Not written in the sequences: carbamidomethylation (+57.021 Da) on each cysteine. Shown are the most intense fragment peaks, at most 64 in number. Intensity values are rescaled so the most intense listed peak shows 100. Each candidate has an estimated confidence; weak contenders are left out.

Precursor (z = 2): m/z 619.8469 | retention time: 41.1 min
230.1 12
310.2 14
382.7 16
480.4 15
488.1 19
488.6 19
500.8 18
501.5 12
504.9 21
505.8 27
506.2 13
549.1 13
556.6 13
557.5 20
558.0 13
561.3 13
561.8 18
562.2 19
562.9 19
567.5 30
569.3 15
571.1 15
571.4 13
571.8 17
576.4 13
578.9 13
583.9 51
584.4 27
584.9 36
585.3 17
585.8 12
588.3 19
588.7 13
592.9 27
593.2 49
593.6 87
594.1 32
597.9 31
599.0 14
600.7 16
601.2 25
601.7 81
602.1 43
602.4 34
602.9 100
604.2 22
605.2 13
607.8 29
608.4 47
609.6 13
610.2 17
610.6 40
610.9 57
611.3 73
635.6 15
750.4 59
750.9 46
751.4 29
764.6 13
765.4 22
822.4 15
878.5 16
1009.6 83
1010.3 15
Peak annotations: 310.2 y(2) | 635.6 y(5) | 750.4 y(6) | 878.5 y(7) | 1009.6 y(8) | 230.1 b(2) | 604.2 b(5) | 611.3 prec-H2O 2+
Possible peptides:
#1 TKMQDIVLYK | 99%
Modifications: none
Formula: C56H95N13O16S
Calculated mass: 1237.6740 Da
Intensity explained: 17%
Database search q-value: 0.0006
Neutral mass: 1237.679 Da
Order not fixed by the main ion series: T1-K2, I6-L8, Y9-K10

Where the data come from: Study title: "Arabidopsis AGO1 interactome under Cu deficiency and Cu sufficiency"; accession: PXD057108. The biological source of the sample is Arabidopsis thaliana. Seedlings grown 12 days on Cu-sufficient or Cu-deficient plates; TST-AGO1 complexes purified on Strep-Tactin XT; short SDS-PAGE, in-gel trypsin digestion, C18 desalting; nanoLC C18 60 min gradient, Orbitrap Fusion positive DDA Top50 with CID ion-trap MS/MS. Conditions of this sample: strain: Col-0; material: seedlings; time: 12 days growth; extract: Strep-Tactin affinity purification of TST-AGO1 complexes. The peptides come from proteins digested with trypsin. The spectra come from Orbitrap Fusion, and fragmentation was by CID. Expect fragment mass errors of up to 0.5 m/z.